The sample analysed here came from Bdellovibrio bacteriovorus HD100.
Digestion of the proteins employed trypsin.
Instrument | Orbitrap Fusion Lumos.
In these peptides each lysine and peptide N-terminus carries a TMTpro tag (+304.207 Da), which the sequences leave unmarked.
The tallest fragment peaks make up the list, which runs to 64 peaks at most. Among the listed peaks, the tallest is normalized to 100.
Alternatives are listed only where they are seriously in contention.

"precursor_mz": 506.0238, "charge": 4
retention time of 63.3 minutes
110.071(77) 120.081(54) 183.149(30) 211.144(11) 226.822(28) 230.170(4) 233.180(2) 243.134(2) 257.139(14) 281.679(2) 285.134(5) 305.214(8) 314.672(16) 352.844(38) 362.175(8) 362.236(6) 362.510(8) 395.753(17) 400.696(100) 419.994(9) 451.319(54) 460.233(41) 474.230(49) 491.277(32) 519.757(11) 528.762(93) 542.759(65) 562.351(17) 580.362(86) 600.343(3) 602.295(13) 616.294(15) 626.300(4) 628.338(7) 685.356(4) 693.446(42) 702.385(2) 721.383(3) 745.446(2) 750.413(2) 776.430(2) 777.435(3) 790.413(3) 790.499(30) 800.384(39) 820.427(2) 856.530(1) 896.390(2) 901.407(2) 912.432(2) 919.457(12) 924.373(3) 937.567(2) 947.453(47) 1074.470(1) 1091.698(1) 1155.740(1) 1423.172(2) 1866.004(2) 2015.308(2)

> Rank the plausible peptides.
1) GEHGDFHFPLEK: very high, 99%

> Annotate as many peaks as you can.
110.07: imm(H); 120.08: imm(F); 183.15: internal-PL-CO; 211.14: internal-PL; 243.13: internal-LE; 257.14: internal-FH-CO; 281.68: y2-H2O++; 285.13: internal-FH; 305.21: tag ion; 314.67: b3++; 362.18: b7+++; 362.24: b1; 362.51: b7+++ isotope; 395.75: y4++; 400.70: b5++; 451.32: y1; 474.23: b6++; 491.28: b2; 542.76: b7++; 562.35: y2-H2O; 580.36: y2; 600.34: a3; 616.29: b8++; 628.34: b3; 685.36: b4; 693.45: y3; 790.50: y4; 800.38: b5; 919.46: a6; 937.57: y5; 947.45: b6